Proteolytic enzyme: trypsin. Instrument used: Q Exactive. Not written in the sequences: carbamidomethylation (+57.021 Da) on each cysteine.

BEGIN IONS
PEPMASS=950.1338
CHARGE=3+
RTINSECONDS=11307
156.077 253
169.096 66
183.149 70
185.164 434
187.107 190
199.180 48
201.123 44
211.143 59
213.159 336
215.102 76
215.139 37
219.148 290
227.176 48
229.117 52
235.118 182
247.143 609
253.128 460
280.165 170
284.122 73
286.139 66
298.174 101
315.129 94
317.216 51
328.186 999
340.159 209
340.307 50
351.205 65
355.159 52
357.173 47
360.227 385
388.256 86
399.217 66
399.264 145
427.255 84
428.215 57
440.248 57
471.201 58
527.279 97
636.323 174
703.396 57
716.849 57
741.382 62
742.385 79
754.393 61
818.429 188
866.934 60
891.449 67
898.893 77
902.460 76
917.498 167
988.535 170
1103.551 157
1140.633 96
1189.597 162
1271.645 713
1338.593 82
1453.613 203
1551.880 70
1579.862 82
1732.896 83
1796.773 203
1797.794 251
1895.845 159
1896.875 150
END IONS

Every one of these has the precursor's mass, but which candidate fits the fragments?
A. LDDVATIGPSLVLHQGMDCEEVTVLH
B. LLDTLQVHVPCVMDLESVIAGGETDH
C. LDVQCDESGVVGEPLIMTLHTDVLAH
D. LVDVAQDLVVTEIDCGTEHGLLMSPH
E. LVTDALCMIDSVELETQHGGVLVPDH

Best fit: D

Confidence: very strong, 99%
Explained peaks: [(156.077, "y1"), (185.164, "a2"), (187.107, "internal-VD-28"), (199.180, "internal-LL-28"), (201.123, "internal-VT"), (213.159, "b2"), (215.102, "internal-VD"), (227.176, "internal-LL"), (229.117, "internal-DL"), (235.118, "y2-18"), (253.128, "y2"), (286.139, "internal-DVA"), (315.129, "internal-AQD"), (328.186, "b3"), (340.159, "y3"), (357.173, "internal-QDL"), (427.255, "b4"), (428.215, "internal-AQDL"), (471.201, "y4"), (741.382, "b7"), (754.393, "y7"), (891.449, "y8"), (898.893, "y16^2+"), (1189.597, "b22^2+"), (1338.593, "y12"), (1453.613, "y13"), (1796.773, "y16"), (1895.845, "y17")]